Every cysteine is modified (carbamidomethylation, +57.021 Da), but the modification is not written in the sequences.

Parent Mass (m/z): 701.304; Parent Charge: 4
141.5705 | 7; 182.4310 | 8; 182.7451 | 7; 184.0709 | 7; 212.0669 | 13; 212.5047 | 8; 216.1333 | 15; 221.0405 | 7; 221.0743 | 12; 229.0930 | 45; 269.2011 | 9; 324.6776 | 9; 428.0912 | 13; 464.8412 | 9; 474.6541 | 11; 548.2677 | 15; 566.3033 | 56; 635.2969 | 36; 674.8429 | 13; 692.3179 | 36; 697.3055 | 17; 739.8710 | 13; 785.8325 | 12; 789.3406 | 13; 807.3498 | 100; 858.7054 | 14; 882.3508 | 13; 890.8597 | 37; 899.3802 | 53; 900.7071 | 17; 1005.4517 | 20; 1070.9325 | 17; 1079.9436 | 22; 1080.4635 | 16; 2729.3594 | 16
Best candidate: NNSLSKPDDSTEAHEGDPTN(deam)GSGEQSK - very likely, 90%
Elemental formula: C110H172N34O52 | Theoretical neutral mass: 2801.1860 Da | Share of listed intensity explained: 61% | Organism: Homo sapiens | Stretches of unproven order: S3-K6, P7-D17, P18-T19, G23-K27
Marked peaks:
212.0669	b2-NH3
216.1333	y2-H2O
229.0930	b2
548.2677	y5
635.2969	y6
692.3179	y7
789.3406	y8-H2O
807.3498	y8
858.7054	y25+++
890.8597	b17-NH3++
899.3802	b17++
1005.4517	y10
1070.9325	y21-H2O++
1079.9436	y21++

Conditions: In terms of species, the sample is from Homo sapiens. Conditions of this sample: strain: NB4; material: cells; medium: RPMI-1640; method: label-free nanoLC-MS/MS, Q Exactive, Top10 HCD. Digestion was done with trypsin. Fragmentation | HCD.